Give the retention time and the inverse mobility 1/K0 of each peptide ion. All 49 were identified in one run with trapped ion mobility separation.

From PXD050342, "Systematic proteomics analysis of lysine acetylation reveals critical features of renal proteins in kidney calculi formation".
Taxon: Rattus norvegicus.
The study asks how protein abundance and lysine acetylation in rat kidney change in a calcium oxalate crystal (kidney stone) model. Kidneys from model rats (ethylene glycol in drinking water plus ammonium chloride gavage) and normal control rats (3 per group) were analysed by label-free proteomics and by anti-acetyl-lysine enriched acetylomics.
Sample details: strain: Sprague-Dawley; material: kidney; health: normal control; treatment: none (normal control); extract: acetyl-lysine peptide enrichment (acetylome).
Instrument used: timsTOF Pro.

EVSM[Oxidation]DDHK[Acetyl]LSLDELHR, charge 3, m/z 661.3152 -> 1/K0 0.918, RT 26.0 min
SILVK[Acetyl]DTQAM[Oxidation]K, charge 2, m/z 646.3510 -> 1/K0 0.952, RT 20.8 min
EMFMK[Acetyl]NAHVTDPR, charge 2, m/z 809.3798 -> 1/K0 1.058, RT 25.3 min
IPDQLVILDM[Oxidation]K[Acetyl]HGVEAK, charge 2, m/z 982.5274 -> 1/K0 1.254, RT 38.9 min
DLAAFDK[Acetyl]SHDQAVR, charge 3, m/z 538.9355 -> 1/K0 0.834, RT 25.3 min
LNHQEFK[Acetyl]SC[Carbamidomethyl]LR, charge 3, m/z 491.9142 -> 1/K0 0.798, RT 18.1 min
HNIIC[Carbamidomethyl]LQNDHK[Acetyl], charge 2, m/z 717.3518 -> 1/K0 1.016, RT 20.2 min
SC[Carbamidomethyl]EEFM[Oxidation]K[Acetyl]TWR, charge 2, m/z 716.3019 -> 1/K0 0.974, RT 27.1 min
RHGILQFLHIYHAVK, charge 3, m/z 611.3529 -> 1/K0 0.933, RT 30.6 min
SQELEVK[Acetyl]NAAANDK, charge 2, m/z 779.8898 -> 1/K0 1.045, RT 18.1 min
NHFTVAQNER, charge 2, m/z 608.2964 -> 1/K0 0.934, RT 8.4 min
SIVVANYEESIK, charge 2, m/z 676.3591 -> 1/K0 0.990, RT 30.3 min
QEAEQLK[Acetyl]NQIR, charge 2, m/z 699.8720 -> 1/K0 0.988, RT 21.0 min
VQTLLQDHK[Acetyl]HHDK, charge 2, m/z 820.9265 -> 1/K0 1.119, RT 8.8 min
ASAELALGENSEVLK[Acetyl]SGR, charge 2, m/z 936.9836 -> 1/K0 1.136, RT 35.2 min
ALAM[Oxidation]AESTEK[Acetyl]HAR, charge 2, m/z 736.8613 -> 1/K0 1.066, RT 8.3 min
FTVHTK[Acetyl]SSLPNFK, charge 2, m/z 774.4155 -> 1/K0 1.065, RT 30.2 min
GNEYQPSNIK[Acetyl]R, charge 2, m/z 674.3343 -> 1/K0 1.000, RT 15.1 min
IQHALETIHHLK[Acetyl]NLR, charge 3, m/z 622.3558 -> 1/K0 0.891, RT 26.3 min
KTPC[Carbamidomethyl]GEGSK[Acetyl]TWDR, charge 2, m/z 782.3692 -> 1/K0 1.030, RT 10.9 min
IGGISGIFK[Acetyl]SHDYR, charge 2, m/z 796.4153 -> 1/K0 1.138, RT 36.1 min
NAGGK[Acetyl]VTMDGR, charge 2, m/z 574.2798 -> 1/K0 0.889, RT 11.9 min
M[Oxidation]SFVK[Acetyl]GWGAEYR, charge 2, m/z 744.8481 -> 1/K0 1.001, RT 36.2 min
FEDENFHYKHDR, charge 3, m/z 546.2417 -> 1/K0 0.833, RT 8.9 min
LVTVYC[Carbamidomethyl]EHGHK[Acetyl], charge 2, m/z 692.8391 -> 1/K0 1.005, RT 15.2 min
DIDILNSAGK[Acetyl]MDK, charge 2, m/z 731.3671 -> 1/K0 1.009, RT 40.6 min
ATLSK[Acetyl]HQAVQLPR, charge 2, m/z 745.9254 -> 1/K0 1.071, RT 21.4 min
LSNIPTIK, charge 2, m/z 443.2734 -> 1/K0 0.805, RT 23.2 min
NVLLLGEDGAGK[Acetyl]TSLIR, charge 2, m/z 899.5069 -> 1/K0 1.161, RT 48.8 min
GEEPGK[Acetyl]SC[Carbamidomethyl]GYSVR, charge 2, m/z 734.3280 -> 1/K0 1.006, RT 14.0 min
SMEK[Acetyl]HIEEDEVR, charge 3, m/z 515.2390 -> 1/K0 0.822, RT 15.8 min
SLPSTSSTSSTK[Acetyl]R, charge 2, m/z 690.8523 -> 1/K0 0.972, RT 10.1 min
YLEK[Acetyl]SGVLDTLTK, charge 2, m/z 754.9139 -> 1/K0 1.041, RT 42.7 min
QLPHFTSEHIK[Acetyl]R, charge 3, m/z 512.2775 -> 1/K0 0.822, RT 19.2 min
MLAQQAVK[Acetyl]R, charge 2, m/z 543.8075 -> 1/K0 0.886, RT 15.1 min
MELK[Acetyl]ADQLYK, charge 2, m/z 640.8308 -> 1/K0 0.974, RT 31.4 min
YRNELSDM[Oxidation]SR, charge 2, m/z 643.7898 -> 1/K0 0.934, RT 11.3 min
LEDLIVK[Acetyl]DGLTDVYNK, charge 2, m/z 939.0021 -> 1/K0 1.180, RT 49.0 min
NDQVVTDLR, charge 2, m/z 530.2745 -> 1/K0 0.874, RT 17.8 min
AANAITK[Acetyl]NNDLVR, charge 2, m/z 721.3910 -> 1/K0 1.019, RT 22.8 min
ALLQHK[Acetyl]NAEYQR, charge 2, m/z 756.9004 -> 1/K0 1.076, RT 13.7 min
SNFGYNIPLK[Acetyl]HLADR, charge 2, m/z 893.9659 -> 1/K0 1.136, RT 41.7 min
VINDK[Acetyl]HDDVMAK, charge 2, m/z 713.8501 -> 1/K0 1.044, RT 12.4 min
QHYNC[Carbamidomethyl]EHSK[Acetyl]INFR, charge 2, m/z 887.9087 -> 1/K0 1.106, RT 13.5 min
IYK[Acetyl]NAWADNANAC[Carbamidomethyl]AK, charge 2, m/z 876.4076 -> 1/K0 1.123, RT 24.1 min
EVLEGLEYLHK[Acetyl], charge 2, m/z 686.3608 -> 1/K0 1.006, RT 45.5 min
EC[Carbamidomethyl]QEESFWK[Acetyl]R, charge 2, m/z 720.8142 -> 1/K0 0.985, RT 28.8 min
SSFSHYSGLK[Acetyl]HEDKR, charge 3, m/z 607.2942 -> 1/K0 0.886, RT 10.4 min
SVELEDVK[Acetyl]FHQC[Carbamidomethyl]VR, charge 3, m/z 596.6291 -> 1/K0 0.852, RT 30.3 min